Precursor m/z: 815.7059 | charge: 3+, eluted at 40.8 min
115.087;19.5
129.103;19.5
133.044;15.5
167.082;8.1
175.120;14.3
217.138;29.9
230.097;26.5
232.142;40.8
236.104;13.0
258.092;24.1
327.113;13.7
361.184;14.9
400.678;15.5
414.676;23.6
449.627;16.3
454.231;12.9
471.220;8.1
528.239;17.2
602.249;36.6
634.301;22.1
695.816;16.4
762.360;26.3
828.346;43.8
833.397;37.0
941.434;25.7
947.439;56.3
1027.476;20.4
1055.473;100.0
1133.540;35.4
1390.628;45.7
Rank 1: (cam)-NC(cam)RNPELNPC(cam)SVNAQC(cam)IEGR (more likely than not, 75%)
Neutral mass: 2444.096 Da
Fragment assignments: C(cam) immonium at 133.044, y1 at 175.120, int(PC(cam)-CO) at 230.097, y2 at 232.142, int(PC(cam)) at 258.092, y3 at 361.184, b6(2+) at 414.676, int(NPEL) at 454.231, b7(2+) at 471.220, b8(2+) at 528.239, b4 at 602.249, y5 at 634.301, y12(2+) at 695.816, y6 at 762.360, b6 at 828.346, y7 at 833.397, b7 at 941.434, y8 at 947.439, a8 at 1027.476, b8 at 1055.473, y10 at 1133.540, y12 at 1390.628

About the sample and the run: The biological source of the sample is Equus caballus. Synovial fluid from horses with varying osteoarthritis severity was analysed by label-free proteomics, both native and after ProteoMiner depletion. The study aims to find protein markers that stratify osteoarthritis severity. Sample conditions: material: synovial fluid; extract: ProteoMiner depleted. The enzyme used for digestion was trypsin. Recorded on Q Exactive.